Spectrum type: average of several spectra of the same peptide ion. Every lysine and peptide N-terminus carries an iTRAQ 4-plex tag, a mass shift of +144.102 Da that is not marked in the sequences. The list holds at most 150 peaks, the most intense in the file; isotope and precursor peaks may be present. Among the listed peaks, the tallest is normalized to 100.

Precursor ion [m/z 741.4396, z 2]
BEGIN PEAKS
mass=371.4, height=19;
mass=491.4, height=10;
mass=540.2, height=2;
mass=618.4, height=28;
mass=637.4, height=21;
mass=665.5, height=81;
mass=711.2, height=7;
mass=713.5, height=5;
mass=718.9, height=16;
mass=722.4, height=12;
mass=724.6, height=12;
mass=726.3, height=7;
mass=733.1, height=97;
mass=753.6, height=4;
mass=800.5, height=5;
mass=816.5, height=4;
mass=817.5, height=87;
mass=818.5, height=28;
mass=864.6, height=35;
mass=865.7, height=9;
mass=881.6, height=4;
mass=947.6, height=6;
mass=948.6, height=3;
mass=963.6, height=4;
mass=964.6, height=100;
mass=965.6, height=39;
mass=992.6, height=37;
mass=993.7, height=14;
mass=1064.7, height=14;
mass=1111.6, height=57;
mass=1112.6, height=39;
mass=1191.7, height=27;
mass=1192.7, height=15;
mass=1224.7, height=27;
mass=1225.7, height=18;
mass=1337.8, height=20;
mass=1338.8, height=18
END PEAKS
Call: LLFFAQQAQK
Confidence: very strong
Modified residues: only the fixed ones | Chemical formula: C65[13C]6H112N16[15N]2O16 | Calculated mass: 1480.8646 Da | Source protein: Magnesium-chelatase subunit ChlD, chloroplastic (CHLD, Q9SJE1) | Residues: 470-479
Peaks accounted for: 618.4 y4, 817.5 y6, 964.6 y7, 1111.6 y8, 1224.7 y9, 371.4 b2, 665.5 b4, 864.6 b6, 992.6 b7, 1191.7 b9, 800.5 y6-NH3, 947.6 y7-NH3, 637.4 a4, 818.5 y6 13C, 865.7 b6 13C, 948.6 y7-NH3 13C, 965.6 y7 13C, 993.7 b7 13C, 1112.6 y8 13C, 1192.7 b9 13C, 1225.7 y9 13C

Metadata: The sample under study is from Arabidopsis thaliana. Acquired with CID fragmentation. Fragment tolerance: 0.5 m/z.